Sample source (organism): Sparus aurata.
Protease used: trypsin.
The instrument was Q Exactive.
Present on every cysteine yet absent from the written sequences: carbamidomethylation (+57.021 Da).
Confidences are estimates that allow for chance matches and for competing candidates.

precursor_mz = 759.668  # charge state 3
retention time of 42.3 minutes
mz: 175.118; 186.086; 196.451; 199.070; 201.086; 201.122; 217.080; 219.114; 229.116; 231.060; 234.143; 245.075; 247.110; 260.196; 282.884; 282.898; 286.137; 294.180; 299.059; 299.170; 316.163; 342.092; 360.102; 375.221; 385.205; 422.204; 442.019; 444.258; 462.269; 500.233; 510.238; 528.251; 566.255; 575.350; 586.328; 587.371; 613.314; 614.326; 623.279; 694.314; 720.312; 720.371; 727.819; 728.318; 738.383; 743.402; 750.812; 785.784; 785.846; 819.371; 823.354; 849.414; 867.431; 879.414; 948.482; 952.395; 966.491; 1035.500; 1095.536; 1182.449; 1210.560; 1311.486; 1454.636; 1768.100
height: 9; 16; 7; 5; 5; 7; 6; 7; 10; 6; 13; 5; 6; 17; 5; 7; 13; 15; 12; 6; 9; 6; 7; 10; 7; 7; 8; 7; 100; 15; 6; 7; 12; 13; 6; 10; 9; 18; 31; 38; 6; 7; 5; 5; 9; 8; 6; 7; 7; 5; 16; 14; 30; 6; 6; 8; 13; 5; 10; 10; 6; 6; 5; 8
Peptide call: ENQRPLEVEDDEEAGGSGMSK - 0.99
PTMs: none | Formula: C90H145N27O40S | Monoisotopic mass: 2275.9863 Da | Cleavages seen: 13 of 20 | Protein's organism: Sparus aurata | Stretches of unproven order: E1-R4, P5-L6, G16-S17, G18-M19, S20-K21
Fragment annotation:
ion	m/z
int AGG	186.09
y2	234.14
int EDD-H2O	342.09
int EDD	360.10
y4	422.20
b4-H2O	510.24
b4	528.25
y6	566.26
y7	623.28
y8	694.31
b6-H2O	720.37
b12 2+	727.82
b12 2+ M+1	728.32
b6	738.38
y9	823.35
b7-H2O	849.41
b7	867.43
b8-H2O	948.48
y10	952.40
b8	966.49
b9	1095.54
y12	1182.45
b10	1210.56
y13	1311.49
b12	1454.64